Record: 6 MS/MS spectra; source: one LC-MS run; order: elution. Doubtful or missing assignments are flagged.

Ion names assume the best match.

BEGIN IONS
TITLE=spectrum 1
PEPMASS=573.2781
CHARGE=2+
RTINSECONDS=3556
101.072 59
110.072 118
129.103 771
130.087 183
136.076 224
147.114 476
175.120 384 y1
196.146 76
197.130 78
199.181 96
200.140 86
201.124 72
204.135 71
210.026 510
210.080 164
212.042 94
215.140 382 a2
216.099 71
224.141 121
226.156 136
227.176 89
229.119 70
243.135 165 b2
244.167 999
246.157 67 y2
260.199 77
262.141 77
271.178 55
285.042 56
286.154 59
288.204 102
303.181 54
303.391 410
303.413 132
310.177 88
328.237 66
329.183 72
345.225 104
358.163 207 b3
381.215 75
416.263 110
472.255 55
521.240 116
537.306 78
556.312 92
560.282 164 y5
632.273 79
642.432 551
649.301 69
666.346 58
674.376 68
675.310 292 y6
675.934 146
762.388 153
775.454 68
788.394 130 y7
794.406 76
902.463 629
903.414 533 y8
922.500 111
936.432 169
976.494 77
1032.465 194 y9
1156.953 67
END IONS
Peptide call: IEDIDANEAR (99%)
Theoretical neutral mass: 1144.5360 Da
From protein: ATP synthase F(1) complex subunit delta, mitochondrial (ATPsyndelta, Q9W2X6)
Residues: 111-120
Specificity: one end was not made by the enzyme

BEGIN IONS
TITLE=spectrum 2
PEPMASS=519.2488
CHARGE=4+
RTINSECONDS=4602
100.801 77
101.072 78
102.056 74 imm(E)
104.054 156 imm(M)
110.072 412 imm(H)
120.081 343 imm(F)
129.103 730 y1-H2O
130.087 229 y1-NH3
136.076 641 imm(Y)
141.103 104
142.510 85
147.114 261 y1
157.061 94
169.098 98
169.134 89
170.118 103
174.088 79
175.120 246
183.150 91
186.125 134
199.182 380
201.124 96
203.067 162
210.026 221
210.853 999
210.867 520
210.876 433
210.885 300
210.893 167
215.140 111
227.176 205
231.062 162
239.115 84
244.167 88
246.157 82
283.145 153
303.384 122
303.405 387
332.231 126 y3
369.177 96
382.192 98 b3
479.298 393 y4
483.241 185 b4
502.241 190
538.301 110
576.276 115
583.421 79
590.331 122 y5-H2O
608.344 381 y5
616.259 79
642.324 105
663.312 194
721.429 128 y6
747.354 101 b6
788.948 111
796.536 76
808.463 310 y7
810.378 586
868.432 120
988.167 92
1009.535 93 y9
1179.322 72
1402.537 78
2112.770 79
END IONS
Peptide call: LMHTYTSDDSNSIEFGKK selected as M+1 (99%)
Theoretical neutral mass: 2071.9521 Da
From protein: Delta-1-pyrroline-5-carboxylate synthase (P5CS, Q9VNW6)
Residues: 270-287

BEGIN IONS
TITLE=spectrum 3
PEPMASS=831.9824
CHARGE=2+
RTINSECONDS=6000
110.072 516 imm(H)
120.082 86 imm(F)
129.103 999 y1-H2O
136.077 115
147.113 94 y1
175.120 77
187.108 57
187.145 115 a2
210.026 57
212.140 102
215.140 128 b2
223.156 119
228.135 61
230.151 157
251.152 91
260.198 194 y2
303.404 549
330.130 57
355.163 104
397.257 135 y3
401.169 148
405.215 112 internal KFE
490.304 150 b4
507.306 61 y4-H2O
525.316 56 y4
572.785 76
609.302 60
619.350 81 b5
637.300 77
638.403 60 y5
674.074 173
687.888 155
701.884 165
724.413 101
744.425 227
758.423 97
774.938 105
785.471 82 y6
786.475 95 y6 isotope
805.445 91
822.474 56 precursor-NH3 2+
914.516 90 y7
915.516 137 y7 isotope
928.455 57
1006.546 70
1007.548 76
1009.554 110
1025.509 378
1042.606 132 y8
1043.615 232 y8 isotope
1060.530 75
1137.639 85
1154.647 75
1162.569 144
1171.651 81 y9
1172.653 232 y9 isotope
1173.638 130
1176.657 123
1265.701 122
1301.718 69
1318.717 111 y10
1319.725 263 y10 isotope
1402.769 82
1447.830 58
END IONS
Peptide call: ITKFEKEFLQHIK selected as M+2 (99%)
Theoretical neutral mass: 1659.9348 Da
From protein: ATP synthase subunit alpha, mitochondrial (blw, P35381)
Residues: 503-515

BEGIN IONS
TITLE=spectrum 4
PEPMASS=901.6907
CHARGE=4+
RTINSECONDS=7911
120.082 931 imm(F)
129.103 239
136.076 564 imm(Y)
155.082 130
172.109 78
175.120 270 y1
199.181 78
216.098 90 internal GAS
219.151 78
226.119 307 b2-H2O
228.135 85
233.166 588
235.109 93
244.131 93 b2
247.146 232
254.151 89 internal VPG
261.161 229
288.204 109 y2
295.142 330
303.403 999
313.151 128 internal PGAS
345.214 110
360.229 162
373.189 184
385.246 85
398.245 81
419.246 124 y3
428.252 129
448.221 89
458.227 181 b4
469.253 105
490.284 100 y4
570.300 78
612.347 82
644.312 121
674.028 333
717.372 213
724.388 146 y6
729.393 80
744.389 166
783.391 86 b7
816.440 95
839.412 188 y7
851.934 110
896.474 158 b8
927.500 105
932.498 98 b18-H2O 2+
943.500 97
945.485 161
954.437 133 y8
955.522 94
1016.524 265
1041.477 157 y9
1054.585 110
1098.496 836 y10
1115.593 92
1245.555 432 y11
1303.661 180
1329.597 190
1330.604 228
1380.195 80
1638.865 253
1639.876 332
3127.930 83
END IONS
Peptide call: DKVDPDLIN(deam)AGKESVTVVPGASYFGSDDSFAMIR selected as M+2 (70%); else DKVDPDLINAGKESVTVVPGASYFGSDDSFAMIR selected as M+3 (20%)
A deamidated peptide is hard to tell from a heavier isotope of the unmodified one.

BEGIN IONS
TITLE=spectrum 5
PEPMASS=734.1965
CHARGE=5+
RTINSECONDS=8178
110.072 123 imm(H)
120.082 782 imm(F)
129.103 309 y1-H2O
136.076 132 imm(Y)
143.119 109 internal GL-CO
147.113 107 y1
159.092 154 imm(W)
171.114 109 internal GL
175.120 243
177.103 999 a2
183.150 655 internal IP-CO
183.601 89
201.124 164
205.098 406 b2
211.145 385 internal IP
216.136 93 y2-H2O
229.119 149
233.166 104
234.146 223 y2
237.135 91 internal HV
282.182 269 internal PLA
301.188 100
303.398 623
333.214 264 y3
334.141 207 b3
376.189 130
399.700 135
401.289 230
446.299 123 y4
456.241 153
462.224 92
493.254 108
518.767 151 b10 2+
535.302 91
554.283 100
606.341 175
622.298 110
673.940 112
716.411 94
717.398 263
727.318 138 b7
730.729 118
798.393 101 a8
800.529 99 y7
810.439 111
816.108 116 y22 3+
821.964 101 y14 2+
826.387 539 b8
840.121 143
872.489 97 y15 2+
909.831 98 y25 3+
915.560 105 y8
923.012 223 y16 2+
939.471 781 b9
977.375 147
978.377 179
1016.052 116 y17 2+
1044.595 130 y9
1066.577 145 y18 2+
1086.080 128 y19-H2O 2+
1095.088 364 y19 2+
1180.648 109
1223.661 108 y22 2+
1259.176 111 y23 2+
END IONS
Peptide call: GFEAGQHVIPLASGLGTWTTHAVYKEDQLLIVSK selected as M+1 (99%)
Theoretical neutral mass: 3664.9253 Da

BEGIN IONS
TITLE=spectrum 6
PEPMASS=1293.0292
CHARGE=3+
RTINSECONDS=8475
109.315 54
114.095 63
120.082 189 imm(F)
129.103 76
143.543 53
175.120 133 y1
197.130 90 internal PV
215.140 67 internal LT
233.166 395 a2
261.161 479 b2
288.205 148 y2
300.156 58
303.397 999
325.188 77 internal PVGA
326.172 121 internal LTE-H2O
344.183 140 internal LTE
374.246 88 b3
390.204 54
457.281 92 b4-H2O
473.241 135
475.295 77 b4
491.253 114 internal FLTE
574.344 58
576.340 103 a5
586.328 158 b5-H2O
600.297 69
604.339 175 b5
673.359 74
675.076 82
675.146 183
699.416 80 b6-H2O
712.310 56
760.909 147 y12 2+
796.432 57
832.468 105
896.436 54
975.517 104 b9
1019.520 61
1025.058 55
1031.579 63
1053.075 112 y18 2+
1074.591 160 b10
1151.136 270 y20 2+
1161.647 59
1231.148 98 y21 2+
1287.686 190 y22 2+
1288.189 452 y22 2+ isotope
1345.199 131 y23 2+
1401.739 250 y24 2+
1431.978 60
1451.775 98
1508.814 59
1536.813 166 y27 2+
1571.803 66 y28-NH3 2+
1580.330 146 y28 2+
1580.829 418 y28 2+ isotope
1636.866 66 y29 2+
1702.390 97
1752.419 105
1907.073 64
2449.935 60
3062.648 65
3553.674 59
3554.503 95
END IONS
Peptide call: LFLTELSGNVIDLC(cam)PVGALTNKPYSFVARPWEIR selected as M+1 (90%)
Theoretical neutral mass: 3875.0444 Da

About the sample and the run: In terms of species, the sample is from Drosophila melanogaster. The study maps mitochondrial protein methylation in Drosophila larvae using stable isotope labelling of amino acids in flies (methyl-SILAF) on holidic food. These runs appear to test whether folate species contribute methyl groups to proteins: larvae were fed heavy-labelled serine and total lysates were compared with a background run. The proteins had been digested by trypsin. The fragments were produced by HCD.